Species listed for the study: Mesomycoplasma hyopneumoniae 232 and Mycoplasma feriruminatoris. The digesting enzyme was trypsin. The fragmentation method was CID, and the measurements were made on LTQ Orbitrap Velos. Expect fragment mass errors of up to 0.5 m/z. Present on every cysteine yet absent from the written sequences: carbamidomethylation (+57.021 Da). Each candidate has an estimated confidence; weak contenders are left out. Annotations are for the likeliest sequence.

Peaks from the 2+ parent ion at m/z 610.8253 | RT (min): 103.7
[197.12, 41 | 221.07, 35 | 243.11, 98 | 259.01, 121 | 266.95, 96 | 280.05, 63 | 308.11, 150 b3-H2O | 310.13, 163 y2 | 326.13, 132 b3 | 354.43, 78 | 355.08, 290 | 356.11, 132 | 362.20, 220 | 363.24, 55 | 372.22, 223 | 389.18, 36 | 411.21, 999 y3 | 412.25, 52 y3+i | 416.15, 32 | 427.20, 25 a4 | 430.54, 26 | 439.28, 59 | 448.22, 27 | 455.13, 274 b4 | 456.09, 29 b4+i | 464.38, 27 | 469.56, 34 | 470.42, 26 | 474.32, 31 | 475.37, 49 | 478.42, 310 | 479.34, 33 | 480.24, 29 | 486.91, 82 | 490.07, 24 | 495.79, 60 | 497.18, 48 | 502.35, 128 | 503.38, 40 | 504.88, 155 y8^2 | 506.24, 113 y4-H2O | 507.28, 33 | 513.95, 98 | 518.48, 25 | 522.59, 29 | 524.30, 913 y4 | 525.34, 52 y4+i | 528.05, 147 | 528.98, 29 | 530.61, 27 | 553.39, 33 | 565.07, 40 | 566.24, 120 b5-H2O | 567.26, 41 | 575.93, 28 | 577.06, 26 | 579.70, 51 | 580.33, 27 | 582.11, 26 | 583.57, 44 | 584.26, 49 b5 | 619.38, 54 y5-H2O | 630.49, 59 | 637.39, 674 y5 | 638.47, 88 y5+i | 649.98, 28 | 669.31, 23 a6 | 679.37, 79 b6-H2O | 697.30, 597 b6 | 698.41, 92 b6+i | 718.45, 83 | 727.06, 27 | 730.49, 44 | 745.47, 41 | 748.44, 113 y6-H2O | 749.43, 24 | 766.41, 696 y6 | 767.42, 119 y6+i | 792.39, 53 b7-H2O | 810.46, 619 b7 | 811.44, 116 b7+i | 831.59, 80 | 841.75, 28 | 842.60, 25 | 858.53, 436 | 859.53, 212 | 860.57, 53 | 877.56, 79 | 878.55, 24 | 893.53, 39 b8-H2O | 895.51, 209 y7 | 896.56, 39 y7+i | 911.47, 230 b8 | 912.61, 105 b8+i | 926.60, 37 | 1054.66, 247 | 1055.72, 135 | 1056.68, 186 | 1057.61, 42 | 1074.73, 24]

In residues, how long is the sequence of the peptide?
The peptide is 10 residues long.

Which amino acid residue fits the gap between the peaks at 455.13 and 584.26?
Here the gap is 129.13, a match for glutamate (E) with its residue mass of 129.04.

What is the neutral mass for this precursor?
1219.636 Da, i.e. (m/z − 1.00728) × 2.

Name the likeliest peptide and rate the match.
[-17.0265]-QTLEELLTYK
Confidence in the match: firm

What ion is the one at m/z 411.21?
At m/z 411.21 the ion is y3, which denotes the last 3 residues (TYK), charge 1+.

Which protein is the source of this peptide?
Membrane protein P80 (mhp363, Q600U1, Mesomycoplasma hyopneumoniae), residues 346 to 355.

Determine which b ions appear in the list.
b3, b4, b5, b6, b7 and b8.